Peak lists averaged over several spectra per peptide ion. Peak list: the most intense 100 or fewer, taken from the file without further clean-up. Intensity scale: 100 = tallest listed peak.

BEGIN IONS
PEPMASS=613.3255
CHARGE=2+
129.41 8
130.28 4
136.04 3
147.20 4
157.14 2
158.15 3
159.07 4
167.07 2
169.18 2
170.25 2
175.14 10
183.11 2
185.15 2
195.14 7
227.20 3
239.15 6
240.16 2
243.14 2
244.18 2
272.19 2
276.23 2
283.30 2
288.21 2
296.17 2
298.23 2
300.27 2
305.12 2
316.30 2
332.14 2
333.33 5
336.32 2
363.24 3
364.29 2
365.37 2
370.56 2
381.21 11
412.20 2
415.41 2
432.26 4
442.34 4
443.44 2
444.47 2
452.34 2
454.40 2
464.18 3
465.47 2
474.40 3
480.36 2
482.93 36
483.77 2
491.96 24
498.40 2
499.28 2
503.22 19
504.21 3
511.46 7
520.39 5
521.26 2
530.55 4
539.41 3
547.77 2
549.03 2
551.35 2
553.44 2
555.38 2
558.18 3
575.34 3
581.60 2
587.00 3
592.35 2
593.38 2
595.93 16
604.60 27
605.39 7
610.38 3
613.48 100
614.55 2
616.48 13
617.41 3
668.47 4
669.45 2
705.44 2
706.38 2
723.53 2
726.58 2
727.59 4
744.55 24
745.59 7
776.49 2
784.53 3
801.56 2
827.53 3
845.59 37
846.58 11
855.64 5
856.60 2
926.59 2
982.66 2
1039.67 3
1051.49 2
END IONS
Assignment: WGHTQIAVGTR
Probability correct: 0.99
Intensity explained: 43%
Assigned peaks: y1 175.14, y2 276.23, y3 333.33, y4 432.26, y5 503.22, y6 616.48, y7 744.55, y8 845.59, y9 982.66, y9²⁺ 491.96, y10 1039.67, y10²⁺ 520.39, b2 244.18, b3 381.21, b5 610.38, b6 723.53, b10 1051.49, y1-NH3 158.15, y3-NH3 316.30, y7-H2O 726.58, y7-NH3 727.59, y8-H2O 827.53, b3-H2O 363.24, b5-H2O 592.35, b6-H2O 705.44, b6-NH3 706.38, b7-H2O 776.49, a4 454.40, parent-H2O²⁺ 604.60, y5+i 504.21, y6+i 617.41, y7+i 745.59, y8+i 846.58

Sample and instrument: Derived from Zea mays. Precursor fragmentation: HCD. Fragment tolerance: 0.5 m/z.